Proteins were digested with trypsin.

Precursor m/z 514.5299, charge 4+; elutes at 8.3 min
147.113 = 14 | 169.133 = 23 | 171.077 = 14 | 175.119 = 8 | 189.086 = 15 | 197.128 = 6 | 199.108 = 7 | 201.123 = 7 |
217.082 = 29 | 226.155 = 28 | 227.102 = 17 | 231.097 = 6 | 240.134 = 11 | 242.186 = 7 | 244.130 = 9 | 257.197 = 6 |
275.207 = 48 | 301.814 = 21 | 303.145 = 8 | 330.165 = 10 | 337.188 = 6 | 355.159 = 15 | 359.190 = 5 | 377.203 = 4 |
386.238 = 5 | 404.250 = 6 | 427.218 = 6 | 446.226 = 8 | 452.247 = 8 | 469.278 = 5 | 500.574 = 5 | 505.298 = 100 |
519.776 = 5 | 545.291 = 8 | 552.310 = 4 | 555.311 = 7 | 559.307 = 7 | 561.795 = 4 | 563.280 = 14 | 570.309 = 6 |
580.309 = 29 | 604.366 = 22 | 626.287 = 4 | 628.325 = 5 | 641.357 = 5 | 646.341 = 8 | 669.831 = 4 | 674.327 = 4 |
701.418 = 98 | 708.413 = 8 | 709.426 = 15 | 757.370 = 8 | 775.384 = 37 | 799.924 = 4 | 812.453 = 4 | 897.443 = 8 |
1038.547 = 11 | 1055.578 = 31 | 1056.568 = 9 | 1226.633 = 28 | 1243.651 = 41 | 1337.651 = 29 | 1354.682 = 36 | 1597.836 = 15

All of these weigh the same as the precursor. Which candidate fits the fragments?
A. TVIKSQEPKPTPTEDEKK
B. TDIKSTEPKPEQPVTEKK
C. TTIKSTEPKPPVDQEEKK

The answer is B. Number of matched b and y ions: 4 for A, 15 for B and 3 for C.

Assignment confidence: high
Fragment ions: 147.113 y1; 169.133 internal PV-CO; 189.086 a2; 197.128 internal PV; 199.108 internal EP-CO; 201.123 internal VT; 217.082 b2; 226.155 internal PK; 227.102 internal EP; 231.097 internal TE; 242.186 internal IK; 257.197 y2-H2O; 275.207 y2; 330.165 b3; 355.159 internal PEQ; 359.190 internal TEK; 386.238 y3-H2O; 404.250 y3; 427.218 internal PVTE; 446.226 internal KSTE; 452.247 internal EPKP; 505.298 y4; 519.776 y9-NH3++; 545.291 b5; 555.311 internal PVTEK; 580.309 internal PKPEQ; 604.366 y5; 628.325 b6-H2O; 646.341 b6; 701.418 y6; 757.370 b7-H2O; 775.384 b7; 812.453 y7-NH3; 1038.547 y9-NH3; 1055.578 y9; 1226.633 b11; 1337.651 b12-NH3; 1354.682 b12; 1597.836 y14